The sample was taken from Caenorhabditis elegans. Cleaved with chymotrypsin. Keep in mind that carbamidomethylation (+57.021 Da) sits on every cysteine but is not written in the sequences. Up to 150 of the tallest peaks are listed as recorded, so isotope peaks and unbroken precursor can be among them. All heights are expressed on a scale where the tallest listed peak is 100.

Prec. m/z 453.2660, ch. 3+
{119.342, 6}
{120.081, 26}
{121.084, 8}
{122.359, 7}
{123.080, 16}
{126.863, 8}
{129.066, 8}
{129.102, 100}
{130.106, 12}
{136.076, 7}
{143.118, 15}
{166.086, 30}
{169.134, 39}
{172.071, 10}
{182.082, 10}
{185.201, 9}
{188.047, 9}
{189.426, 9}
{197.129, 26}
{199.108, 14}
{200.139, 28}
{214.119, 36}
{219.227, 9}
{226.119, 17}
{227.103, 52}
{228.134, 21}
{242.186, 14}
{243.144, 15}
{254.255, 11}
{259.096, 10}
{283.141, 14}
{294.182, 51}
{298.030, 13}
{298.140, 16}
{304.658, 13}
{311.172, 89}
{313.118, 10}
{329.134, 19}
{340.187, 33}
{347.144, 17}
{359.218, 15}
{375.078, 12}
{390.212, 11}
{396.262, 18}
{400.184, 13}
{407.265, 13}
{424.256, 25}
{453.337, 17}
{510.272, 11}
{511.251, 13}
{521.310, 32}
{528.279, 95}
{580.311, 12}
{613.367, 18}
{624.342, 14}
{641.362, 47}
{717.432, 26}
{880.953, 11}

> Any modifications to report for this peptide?
No.

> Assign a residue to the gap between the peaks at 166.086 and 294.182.
gap=128.096; residue=lysine (K); residue mass=128.095

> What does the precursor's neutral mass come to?
In daltons, 1356.776, from (m/z − 1.00728) × 3.

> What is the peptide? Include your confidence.
- KNGIDLPVNIKF (confident)

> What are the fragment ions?
* 166.086 = y1 +F
* 294.182 = y2 +K
* 407.265 = y3 +I
* 521.310 = y4 +N
* 717.432 = y6 +PV
* 359.218 = y6^2
* 243.144 = b2 +KN
* 528.279 = b5 +GID
* 641.362 = b6 +L
* 226.119 = b2-NH3
* 283.141 = b3-NH3
* 510.272 = b5-H2O
* 511.251 = b5-NH3
* 624.342 = b6-NH3
* 613.367 = a6
* 311.172 = internal PVN
* 400.184 = internal NGID
* 424.256 = internal LPVN
* 120.081 = Imm-F

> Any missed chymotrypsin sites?
The peptide contains none.

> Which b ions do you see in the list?
b2, b5 and b6.

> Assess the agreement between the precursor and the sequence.
m/z (calc) = 453.2661; error = -0.3 ppm.